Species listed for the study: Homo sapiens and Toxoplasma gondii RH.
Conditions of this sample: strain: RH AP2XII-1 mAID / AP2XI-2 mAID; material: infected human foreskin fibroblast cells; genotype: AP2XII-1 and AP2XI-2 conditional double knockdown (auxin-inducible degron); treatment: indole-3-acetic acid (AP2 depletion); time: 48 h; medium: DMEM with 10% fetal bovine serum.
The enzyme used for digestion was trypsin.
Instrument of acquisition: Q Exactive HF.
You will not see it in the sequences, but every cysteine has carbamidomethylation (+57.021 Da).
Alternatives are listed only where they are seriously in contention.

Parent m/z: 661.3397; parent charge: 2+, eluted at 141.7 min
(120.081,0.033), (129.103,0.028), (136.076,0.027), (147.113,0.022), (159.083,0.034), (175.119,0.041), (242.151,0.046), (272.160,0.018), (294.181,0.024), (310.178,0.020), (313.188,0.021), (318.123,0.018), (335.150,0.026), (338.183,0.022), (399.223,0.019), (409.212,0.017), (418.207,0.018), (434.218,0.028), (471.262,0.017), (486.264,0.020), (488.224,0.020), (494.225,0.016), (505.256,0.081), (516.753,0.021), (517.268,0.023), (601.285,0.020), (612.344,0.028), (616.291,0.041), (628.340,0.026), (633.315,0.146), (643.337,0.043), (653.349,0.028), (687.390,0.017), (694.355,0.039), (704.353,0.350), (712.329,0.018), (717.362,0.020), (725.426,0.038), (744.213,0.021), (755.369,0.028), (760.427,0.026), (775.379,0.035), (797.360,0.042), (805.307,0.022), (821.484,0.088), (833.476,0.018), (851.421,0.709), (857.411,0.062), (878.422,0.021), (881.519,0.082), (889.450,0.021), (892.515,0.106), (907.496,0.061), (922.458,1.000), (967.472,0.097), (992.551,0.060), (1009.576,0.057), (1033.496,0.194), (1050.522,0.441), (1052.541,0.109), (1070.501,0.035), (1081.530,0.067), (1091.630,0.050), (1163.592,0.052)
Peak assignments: 120.081 = immonium F; 175.119 = y1; 242.151 = internal LQ; 272.160 = b3; 313.188 = internal ALQ; 318.123 = y2-NH3; 335.150 = y2; 418.207 = internal QAFA; 434.218 = y3; 471.262 = b5; 488.224 = y4-NH3; 505.256 = y4; 616.291 = y5-NH3; 633.315 = y5; 704.353 = y6; 851.421 = y7; 922.458 = y8; 1033.496 = y9-NH3; 1050.522 = y9; 1163.592 = y10
Match: SALQAFAQAVCR 99%
PTMs: only the fixed ones
Calculated monoisotopic mass: 1320.6609 Da
Intensity explained: 66%
Backbone bonds with an ion: 10 of 11
Observed mass: 1320.665 Da
Residues whose order the peaks leave open: S1-A2